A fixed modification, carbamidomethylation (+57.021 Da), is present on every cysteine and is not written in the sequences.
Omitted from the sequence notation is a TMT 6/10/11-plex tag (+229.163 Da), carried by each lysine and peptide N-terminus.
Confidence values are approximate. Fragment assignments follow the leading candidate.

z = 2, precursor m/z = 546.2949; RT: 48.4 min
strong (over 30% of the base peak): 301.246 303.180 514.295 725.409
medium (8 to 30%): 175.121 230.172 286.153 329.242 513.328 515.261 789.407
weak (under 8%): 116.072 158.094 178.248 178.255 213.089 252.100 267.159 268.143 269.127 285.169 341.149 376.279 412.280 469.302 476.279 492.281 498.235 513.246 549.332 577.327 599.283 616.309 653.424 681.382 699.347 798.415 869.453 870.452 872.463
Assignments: 175.121 = y1 +R; 303.180 = y2 +Q; 515.261 = y4 +PD; 616.309 = y5 +T; 329.242 = b1 +V; 476.279 = b2 +M[Oxidation]; 577.327 = b3 +T; 789.407 = b5 +PD; 158.094 = y1-NH3; 285.169 = y2-H2O; 286.153 = y2-NH3; 498.235 = y4-NH3; 599.283 = y5-NH3; 699.347 = y6-CH4SO; 412.280 = b2-CH4SO; 513.328 = b3-CH4SO; 725.409 = b5-CH4SO; 301.246 = a1; 549.332 = a3; 514.295 = precursor-CH4SO++; 213.089 = int. PD; 341.149 = int. PDQ; 230.172 = cleaved tag
Ranking: {"VM[Oxidation]TPDQR": "99%"}
Modified residues: oxidation on M2
Formula: C42[13C]4H79N12[15N]O15S
Calculated monoisotopic mass: 1090.5644 Da
Precursor error: +9.9 ppm
Explained intensity: 85%
Protein match: Ribosomal silencing factor RsfS (rsfS, B8FUR4)
Position in protein: 89-95
Taxon: Desulfitobacterium hafniense
Observed mass: 1090.575 Da
Specificity: one end was not made by the enzyme
Order not shown by the fragments: P4-D5

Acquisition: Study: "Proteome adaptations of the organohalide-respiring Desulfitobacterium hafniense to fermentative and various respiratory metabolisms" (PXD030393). Taxonomy: Desulfitobacterium hafniense DCB-2. The sample: strain: DCB-2; material: cells; extract: OFF-Gel peptide fraction; fraction: 06. The enzyme used for digestion was trypsin. Note that the data were acquired on Orbitrap Fusion Lumos with HCD fragmentation.